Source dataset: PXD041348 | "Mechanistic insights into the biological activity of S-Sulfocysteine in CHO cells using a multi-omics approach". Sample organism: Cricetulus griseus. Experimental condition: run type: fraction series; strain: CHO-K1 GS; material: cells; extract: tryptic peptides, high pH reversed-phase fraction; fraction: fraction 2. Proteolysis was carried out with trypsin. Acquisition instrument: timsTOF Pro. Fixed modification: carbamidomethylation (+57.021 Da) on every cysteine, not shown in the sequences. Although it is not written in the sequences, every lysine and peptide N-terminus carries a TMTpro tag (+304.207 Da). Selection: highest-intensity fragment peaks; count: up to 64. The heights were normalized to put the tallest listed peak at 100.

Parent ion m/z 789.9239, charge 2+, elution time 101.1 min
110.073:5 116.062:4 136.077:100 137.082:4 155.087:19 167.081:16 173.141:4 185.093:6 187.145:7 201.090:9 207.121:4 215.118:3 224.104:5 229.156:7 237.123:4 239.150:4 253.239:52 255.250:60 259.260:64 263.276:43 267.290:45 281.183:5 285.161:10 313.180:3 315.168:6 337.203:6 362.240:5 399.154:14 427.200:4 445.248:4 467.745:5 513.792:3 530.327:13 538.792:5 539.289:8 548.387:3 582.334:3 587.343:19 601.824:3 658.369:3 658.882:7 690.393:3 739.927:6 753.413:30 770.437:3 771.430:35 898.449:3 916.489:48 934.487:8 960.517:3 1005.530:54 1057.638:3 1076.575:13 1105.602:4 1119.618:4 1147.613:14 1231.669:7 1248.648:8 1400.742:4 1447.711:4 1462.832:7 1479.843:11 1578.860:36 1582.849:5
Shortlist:
* GPAGPSYAAATLQA [99%]
Calculated mass: 1577.8374 Da
Error: -2.6 ppm
Share of listed intensity explained: 40%
Cleavages seen: 9 of 13
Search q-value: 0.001
Specificity: one end was not made by the enzyme
Annotation: 136.08 -> imm. Y, 137.08 -> imm. Y isotope, 201.09 -> y2-NH3, 315.17 -> int. AAAT, 362.24 -> b1, 530.33 -> b3, 587.34 -> b4, 753.41 -> b6-H2O, 771.43 -> b6, 916.49 -> b7-H2O, 934.49 -> b7, 1005.53 -> b8, 1076.58 -> b9, 1147.61 -> b10, 1248.65 -> b11